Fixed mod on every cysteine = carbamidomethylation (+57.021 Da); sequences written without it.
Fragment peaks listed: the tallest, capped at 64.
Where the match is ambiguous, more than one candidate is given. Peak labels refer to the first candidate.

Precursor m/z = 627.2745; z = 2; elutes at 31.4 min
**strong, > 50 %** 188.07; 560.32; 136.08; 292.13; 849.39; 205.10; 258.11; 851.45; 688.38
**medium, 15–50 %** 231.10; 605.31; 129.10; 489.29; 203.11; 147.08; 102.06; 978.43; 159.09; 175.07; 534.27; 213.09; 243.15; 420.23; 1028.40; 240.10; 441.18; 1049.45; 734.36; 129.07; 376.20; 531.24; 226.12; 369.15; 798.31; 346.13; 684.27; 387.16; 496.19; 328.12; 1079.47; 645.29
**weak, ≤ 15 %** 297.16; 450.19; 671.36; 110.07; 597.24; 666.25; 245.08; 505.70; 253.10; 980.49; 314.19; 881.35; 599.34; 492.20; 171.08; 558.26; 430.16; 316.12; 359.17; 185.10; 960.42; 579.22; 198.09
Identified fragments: 102.06: immonium E, 147.08: a2, 159.09: immonium W, 175.07: b2, 205.10: y1, 258.11: b3-H2O, 292.13: y2, 314.19: internal ANK, 316.12: internal DEA, 328.12: internal TED-H2O, 346.13: internal TED, 359.17: y6-NH3++, 387.16: b4-H2O, 420.23: y3, 430.16: internal DEAN, 531.24: y9-H2O++, 534.27: y4, 605.31: y5, 734.36: y6, 849.39: y7, 960.42: y8-H2O, 978.43: y8, 1049.45: b10, 1079.47: y9
First choice: SSTEDEANKSW
Confidence: 99%
Alternative assignments: nothing close
Modified residues: none | Theoretical neutral mass: 1252.5208 Da | Precursor mass error: +10.9 ppm | Matched intensity: 41% | Backbone bonds with an ion: 9 of 10 | Organism: Brochothrix thermosphacta | Neutral mass: 1252.534 Da
Probably mixed in: HDQDTSNTEYQALNSR (3+, m/z 626.95): 253.10: b2, 376.20: y3, 489.29: y4, 496.19: b4, 560.32: y5, 597.24: b5, 684.27: b6, 688.38: y6, 798.31: b7, 851.45: y7, 1028.40: b9

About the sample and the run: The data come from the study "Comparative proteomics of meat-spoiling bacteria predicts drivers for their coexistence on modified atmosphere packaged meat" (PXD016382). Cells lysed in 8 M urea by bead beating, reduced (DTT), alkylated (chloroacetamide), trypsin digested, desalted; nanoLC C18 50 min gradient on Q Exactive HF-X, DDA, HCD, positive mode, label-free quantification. Recorded for this sample: material: bacterial cells; medium: meat simulation medium; time: exponential growth phase. The peptides come from proteins digested with trypsin. Acquisition details: instrument Q Exactive HF-X, fragmentation HCD.